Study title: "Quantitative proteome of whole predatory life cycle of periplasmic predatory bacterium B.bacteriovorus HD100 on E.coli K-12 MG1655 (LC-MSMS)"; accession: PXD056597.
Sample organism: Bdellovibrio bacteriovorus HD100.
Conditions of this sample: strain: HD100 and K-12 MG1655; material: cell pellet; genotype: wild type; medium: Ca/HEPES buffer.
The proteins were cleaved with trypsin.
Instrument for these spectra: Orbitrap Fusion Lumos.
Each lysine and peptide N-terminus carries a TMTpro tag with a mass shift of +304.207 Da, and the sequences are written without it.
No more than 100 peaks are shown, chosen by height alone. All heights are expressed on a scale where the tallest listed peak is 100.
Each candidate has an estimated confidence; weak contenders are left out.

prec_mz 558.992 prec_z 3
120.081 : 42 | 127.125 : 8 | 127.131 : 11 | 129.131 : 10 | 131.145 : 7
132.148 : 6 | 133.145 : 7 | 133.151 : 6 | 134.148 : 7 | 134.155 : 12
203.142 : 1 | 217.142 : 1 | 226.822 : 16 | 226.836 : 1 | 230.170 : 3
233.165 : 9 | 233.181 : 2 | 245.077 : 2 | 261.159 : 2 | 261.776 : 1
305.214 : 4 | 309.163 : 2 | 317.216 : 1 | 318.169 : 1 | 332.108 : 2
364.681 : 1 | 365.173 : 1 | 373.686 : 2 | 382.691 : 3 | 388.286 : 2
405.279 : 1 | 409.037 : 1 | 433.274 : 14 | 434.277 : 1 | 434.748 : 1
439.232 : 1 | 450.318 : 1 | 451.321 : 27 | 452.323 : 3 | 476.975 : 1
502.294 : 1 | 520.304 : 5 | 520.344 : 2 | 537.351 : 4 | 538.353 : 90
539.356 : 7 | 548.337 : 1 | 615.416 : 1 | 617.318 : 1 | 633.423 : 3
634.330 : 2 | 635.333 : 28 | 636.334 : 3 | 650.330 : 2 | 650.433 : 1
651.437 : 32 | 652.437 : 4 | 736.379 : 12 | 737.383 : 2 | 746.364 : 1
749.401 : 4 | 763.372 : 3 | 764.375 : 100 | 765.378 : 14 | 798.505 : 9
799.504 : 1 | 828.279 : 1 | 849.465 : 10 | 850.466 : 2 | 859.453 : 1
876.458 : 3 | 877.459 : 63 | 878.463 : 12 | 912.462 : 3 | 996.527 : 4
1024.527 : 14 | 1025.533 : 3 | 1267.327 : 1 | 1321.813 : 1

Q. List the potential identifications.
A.
1) QSDELFLSK | 0.99

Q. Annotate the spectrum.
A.
immonium F	120.081
tag reporter	127.125
tag reporter	127.131
tag reporter	129.131
tag reporter	131.145
tag reporter	132.148
tag reporter	133.145
tag reporter	133.151
tag reporter	134.148
tag reporter	134.155
internal-LF-CO	233.165
internal-DE	245.077
internal-LF	261.159
tag ion	305.214
y3-H2O^2	317.216
internal-SDE	332.108
a1	405.279
b1	433.274
b1 M+1	434.277
y1	451.321
y1 M+1	452.323
b2-H2O	502.294
b2	520.304
y2-H2O	520.344
y2	538.353
y2 M+1	539.356
b3-H2O	617.318
y3-H2O	633.423
b3	635.333
b3 M+1	636.334
y3	651.437
y3 M+1	652.437
a4	736.379
a4 M+1	737.383
b4-H2O	746.364
b4	764.375
b4 M+1	765.378
y4	798.505
y4 M+1	799.504
a5	849.465
a5 M+1	850.466
b5-H2O	859.453
b5	877.459
b5 M+1	878.463
a6	996.527
b6	1024.527
b6 M+1	1025.533

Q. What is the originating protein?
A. Adventurous gliding motility protein X (aglX, Q6MRA9), residues 62 to 70.

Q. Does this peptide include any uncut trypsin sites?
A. No.